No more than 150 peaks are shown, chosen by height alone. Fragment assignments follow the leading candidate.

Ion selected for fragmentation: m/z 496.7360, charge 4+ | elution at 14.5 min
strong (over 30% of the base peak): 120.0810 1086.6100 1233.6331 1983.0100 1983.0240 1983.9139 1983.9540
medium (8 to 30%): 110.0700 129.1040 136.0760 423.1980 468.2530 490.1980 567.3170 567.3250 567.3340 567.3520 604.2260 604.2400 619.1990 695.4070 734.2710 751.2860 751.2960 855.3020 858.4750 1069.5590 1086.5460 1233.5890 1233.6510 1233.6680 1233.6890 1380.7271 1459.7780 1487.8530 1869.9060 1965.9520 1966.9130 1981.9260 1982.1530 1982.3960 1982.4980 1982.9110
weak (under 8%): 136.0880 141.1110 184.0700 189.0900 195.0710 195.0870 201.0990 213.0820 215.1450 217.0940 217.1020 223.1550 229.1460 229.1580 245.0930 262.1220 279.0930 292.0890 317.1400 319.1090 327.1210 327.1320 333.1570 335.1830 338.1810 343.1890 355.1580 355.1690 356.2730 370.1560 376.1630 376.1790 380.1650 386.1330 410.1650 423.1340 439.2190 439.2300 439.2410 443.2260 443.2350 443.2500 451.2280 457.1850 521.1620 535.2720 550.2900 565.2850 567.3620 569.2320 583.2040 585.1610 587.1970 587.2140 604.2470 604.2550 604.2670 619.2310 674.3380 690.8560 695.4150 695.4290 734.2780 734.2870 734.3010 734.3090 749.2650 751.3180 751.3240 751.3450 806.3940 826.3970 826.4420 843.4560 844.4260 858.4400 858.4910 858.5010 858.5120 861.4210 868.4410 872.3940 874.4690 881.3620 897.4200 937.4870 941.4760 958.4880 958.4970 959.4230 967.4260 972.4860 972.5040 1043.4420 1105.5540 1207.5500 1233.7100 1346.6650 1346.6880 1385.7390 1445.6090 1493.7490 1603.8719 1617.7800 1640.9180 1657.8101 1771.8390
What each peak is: 567.3250: y4; 695.4150: y5 +K; 858.4910: y6 +Y; 1233.6331: y9 +FNN; 1380.7271: y10 +F; 690.8560: y10 2+; 1657.8101: y12 +YN; 1869.9060: y14 +PD; 327.1320: b3 +NPD; 490.1980: b4 +Y; 604.2400: b5 +N; 751.2960: b6 +F; 129.1040: y1-H2O; 550.2900: y4-NH3; 1069.5590: y8-NH3; 535.2720: y8-NH3 2+; 587.2140: b5-NH3; 734.2710: b6-NH3; 881.3620: b7-NH3; 751.3240: b12-NH3 2+; 1983.9540: p; 376.1630: int FNN; 120.0810: imm F; 136.0760: imm Y
Rank 1: NPDYNFFNNYKTYRK - 99%
Modifications: none | Molecular formula: C92H126N24O26 | Calculated monoisotopic mass: 1982.9275 Da | Error: -6.3 ppm | Bond coverage: 8 of 14 | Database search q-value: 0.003 | Organism: Homo sapiens | Neutral mass: 1982.915 Da | Residues whose order the peaks leave open: P2-D3, F7-N9, T12-K15

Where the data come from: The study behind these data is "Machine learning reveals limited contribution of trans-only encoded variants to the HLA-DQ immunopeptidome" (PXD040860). Source species: Homo sapiens. The sample: run type: fraction series; strain: IHW09072; material: HLA-homozygous B lymphoblastoid cells; medium: RPMI with 15% fetal bovine serum and sodium pyruvate; extract: HLA-DQ-bound peptides (SPVL3 antibody affinity eluate); fraction: RP-HPLC fraction 21. Note that the peptides were measured with no protease digestion. The instrument was TripleTOF 5600.